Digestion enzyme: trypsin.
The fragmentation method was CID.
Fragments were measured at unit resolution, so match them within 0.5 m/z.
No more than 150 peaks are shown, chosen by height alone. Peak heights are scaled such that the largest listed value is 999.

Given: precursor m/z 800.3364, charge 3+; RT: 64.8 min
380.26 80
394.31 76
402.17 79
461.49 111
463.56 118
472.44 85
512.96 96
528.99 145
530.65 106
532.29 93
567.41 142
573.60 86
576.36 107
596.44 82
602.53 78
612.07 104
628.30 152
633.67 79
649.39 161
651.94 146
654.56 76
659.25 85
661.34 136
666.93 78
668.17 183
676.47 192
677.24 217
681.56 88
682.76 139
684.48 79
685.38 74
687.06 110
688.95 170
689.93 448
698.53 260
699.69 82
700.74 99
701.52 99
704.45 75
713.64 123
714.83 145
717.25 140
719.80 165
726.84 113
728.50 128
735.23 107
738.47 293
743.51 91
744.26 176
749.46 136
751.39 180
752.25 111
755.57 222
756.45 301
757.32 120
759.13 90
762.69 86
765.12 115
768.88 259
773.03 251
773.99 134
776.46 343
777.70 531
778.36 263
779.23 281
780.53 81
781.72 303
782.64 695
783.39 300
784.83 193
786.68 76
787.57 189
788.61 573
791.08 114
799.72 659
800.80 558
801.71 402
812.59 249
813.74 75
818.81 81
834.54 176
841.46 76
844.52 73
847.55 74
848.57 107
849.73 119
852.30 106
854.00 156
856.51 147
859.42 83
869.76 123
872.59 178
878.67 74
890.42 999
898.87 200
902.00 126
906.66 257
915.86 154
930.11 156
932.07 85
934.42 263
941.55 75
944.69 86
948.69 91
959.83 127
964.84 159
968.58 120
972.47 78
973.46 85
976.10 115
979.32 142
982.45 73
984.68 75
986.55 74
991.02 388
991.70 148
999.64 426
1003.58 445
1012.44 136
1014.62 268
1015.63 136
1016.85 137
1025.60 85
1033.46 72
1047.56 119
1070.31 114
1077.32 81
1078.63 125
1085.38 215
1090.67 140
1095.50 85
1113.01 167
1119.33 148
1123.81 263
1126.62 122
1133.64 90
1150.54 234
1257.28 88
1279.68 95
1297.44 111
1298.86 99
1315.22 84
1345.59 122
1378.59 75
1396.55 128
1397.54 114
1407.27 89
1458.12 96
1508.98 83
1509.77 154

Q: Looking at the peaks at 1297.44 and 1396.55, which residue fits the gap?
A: For a gap of 99.11, the match is valine (V), with residue mass 99.07.

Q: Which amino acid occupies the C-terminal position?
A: Arginine, written R.

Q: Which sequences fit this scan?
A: TEDDSEGADTEFVLNDEIDER 0.99

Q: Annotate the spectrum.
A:
402.17,y3-NH3
532.29,y4
649.39,b12 2+ or a6
659.25,b6-H2O
661.34,y5
677.24,b6
689.93,y11 2+
755.57,b14 2+
776.46,y6
812.59,b15 2+
890.42,y7
934.42,b17 2+
986.55,y8-NH3
991.02,b18 2+
1003.58,y8
1113.01,b20 2+
1150.54,b11
1297.44,b12
1396.55,b13
1397.54,b13 M+1
1509.77,b14